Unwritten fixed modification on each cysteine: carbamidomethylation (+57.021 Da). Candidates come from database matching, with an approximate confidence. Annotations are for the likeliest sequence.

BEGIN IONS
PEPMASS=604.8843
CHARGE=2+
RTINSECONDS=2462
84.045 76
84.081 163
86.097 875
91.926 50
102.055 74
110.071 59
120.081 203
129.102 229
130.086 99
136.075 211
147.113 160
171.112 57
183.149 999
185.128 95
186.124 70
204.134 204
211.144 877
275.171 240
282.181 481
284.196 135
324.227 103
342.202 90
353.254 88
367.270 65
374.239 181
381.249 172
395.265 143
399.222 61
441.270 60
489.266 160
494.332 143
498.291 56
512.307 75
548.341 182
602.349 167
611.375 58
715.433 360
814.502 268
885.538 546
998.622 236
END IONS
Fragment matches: y1 +K 147.11, y2 +G 204.13, y3 +A 275.17, y4 +V 374.24, y5 +D 489.27, y8 +IIV 814.50, y9 +A 885.54, y10 +L 998.62, y11^2 +P 548.34, b2 +LP 211.14, b3 +L 324.23, b4 +A 395.27, y1-H2O 129.10, y1-NH3 130.09, y2-H2O 186.12, a2 183.15, a4 367.27, int. VA 171.11, int. LA 185.13, int. PLA 282.18, int. IIVD 441.27, Imm-K-NH3 84.08, Imm-L/I 86.10
Best candidate: LPLAIIVDVAGK
Confidence: 0.98
Molecular formula: C57H101N13O15 | Theoretical neutral mass: 1207.7540 Da | Mass error: +0.0 ppm | Backbone bonds with an ion: 9 of 11 | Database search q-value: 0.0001 | Protein: CO-methylating acetyl-CoA synthase (TEPIRE1_0613, F4LVQ2) | Residues: 360-371 | Observed mass: 1207.754 Da | Residues the ladder does not order: I5-V7

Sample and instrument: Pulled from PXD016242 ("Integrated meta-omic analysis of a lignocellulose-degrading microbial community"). Sample details: organism: SEM1b microbial consortium (Ruminiclostridium thermocellum, Coprothermobacter proteolyticus, Methanothermobacter thermautotrophicus and others); material: cells from culture; medium: spruce cellulose medium; time: 18 h. Proteins were proteolysed with trypsin. Fragmentation: HCD; instrument: Q Exactive.